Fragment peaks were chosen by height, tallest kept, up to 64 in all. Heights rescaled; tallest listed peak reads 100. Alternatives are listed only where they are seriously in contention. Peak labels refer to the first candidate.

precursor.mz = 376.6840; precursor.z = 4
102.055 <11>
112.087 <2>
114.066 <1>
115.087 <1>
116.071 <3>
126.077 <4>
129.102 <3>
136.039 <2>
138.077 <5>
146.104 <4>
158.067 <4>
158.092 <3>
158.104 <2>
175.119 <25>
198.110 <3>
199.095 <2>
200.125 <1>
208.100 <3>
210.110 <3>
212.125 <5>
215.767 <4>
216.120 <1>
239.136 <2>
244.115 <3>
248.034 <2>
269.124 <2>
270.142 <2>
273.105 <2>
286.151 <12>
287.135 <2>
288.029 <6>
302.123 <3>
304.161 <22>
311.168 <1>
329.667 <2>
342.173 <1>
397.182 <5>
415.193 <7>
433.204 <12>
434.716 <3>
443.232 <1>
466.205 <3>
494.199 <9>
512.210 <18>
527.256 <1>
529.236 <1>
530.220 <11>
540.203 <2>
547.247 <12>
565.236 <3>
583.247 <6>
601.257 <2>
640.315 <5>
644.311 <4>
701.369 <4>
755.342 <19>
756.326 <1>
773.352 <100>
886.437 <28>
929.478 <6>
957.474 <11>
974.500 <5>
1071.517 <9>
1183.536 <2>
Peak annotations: 773.352 [b6], 886.437 [b7], 175.119 [y1], 304.161 [y2], 755.342 [b6-H2O], 433.204 [y3], 286.151 [y2-H2O], 547.247 [y4], 957.474 [b8], 530.220 [y4-NH3], 102.055 [a1], 1071.517 [b9], 415.193 [y3-H2O], 929.478 [a8], 640.315 [b5-H2O], 158.092 [y1-NH3], 434.716 [b7-H2O++], 208.100 [y3-H2O++], 1183.536 [b10-NH3], 329.667 [b5++], 601.257 [y5-NH3], 112.087 [immonium R-NH3], 287.135 [y2-NH3], 756.326 [b6-NH3], 527.256 [b9-H2O++], 529.236 [y4-H2O]
Interpretation: ETRRDDLANEER
How sure: 99%
Modified residues: none | Formula: C58H98N22O25 | Intensity explained: 70% | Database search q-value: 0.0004 | Organism: Synechocystis sp. | Measured neutral mass: 1502.707 Da | Order taken from the database: E1-D5

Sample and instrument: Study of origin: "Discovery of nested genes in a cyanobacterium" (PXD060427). Derived from Synechocystis sp. PCC 6803. Recorded for this sample: strain: PCC 6803 wild type; material: cells; genotype: wild type carrying rhamnose-inducible FLAG-tagged protein plasmid; medium: CD medium, high-density cultivation; time: 24 h after rhamnose induction; extract: anti-FLAG co-immunoprecipitation eluate. Digestion was done with trypsin. MS/MS acquired on Q Exactive HF. Note that fragments of known charge are reported as if singly charged.